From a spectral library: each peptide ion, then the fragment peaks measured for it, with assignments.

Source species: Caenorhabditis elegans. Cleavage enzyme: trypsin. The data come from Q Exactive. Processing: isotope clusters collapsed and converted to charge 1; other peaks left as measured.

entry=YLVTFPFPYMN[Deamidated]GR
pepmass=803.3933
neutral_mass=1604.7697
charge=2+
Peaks
#1 152.056 (66)
#2 158.290 (9)
#3 158.705 (8)
#4 232.140 (68) (y2)
#5 248.303 (8)
#6 249.123 (8) (internal-TF)
#7 249.159 (51) (a2)
#8 276.302 (7)
#9 277.155 (49) (b2)
#10 284.142 (7)
#11 306.050 (9)
#12 324.494 (8)
#13 347.167 (11) (y3)
#14 461.170 (9)
#15 588.241 (8)
#16 634.269 (8)
#17 635.570 (8)
#18 652.265 (50)
#19 738.325 (15) (y6)
#20 982.450 (100) (y8)
#21 983.438 (10)
#22 988.805 (9)
#23 1129.514 (22) (y9)
#24 1230.572 (10) (y10)
#25 1329.624 (10) (y11)
//
Conf.: confident

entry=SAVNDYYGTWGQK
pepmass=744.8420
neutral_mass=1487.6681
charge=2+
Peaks
#1 147.113 (17) (y1)
#2 152.056 (10)
#3 159.076 (64) (b2)
#4 171.149 (87)
#5 199.144 (35)
#6 213.123 (20)
#7 214.118 (15) (internal-VN)
#8 221.090 (13) (internal-YG)
#9 258.145 (11) (b3)
#10 300.061 (12)
#11 301.059 (63)
#12 332.192 (29) (y3)
#13 361.025 (12)
#14 441.448 (11)
#15 518.276 (30) (y4)
#16 676.342 (71) (y6)
#17 699.337 (15)
#18 792.208 (12)
#19 839.405 (100) (y7)
#20 1002.465 (15) (y8)
#21 1117.493 (52) (y9)
#22 1128.483 (29)
#23 1227.555 (35)
#24 1232.533 (24)
#25 1371.075 (13)
//
Conf.: confident